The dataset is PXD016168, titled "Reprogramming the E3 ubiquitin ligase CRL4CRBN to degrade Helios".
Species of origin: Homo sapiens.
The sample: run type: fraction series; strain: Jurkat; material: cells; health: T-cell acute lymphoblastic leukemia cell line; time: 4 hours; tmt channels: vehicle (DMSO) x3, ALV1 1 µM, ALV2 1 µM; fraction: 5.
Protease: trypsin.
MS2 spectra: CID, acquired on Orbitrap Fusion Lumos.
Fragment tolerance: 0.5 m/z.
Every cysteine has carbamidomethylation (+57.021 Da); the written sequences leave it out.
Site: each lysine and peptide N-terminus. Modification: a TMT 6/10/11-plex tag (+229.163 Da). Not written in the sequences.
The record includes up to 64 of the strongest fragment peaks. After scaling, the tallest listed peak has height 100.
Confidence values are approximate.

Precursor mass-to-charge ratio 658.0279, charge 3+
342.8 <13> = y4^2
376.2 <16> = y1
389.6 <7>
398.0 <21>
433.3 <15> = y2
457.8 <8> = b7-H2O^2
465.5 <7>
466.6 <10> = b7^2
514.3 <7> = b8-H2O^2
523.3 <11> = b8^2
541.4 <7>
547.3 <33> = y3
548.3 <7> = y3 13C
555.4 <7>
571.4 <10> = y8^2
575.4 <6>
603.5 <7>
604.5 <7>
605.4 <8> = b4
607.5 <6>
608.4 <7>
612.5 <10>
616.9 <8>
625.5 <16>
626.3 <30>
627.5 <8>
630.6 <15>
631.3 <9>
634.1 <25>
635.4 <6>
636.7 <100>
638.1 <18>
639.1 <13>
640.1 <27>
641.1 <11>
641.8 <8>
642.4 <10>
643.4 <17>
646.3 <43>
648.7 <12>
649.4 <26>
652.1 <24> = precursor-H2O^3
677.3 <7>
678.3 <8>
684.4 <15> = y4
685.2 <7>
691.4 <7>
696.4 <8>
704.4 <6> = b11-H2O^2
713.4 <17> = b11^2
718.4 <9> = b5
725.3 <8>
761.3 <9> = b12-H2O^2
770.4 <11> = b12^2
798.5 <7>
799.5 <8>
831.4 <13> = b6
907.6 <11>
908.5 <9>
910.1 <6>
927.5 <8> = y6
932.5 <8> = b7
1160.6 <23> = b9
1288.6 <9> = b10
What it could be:
1) ASGCLITLDQHNGK [99%]
Formula: C78[13C]8H144N22[15N]2O26S | Precursor error: +0.3 ppm | Share of listed intensity explained: 33% | Bonds covered: 10 of 13 | Protein match: DNA excision repair protein ERCC-8 (ERCC8, Q13216) | Organism: Homo sapiens | Measured neutral mass: 1971.062 Da | Stretches of unproven order: A1-C4